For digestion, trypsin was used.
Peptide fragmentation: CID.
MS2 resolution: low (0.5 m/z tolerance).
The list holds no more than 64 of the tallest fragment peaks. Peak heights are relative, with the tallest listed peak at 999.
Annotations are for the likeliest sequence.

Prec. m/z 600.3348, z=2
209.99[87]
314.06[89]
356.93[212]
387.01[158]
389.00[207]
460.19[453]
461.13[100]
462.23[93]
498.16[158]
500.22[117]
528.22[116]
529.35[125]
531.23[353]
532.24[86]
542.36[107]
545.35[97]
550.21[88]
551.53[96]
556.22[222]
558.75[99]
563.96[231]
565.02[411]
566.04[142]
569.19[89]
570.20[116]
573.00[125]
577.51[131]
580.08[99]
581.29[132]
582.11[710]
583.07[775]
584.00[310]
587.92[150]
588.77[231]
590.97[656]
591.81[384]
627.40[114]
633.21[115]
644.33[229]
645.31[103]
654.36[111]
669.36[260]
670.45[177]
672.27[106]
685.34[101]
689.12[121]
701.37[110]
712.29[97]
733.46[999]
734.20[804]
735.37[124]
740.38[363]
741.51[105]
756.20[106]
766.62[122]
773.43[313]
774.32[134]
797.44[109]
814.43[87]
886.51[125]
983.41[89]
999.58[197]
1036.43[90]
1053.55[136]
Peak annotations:
460.19  y5
531.23  y6
644.33  y7
773.43  y8
886.51  y9
999.58  y10
500.22  y10++
565.02  y11++
314.06  b3
556.22  b5
669.36  b6
740.38  b7
797.44  b8
1053.55  b11
528.22  a5
590.97  p-H2O++
461.13  y5 iso1
532.24  y6 iso1
645.31  y7 iso1
741.51  b7 iso1
774.32  y8 iso1
ID: AELLELAGNAAK
Assignment confidence: weak
Runners-up: AEILELAGNAAK, weak
Leucine and isoleucine cannot be told apart here.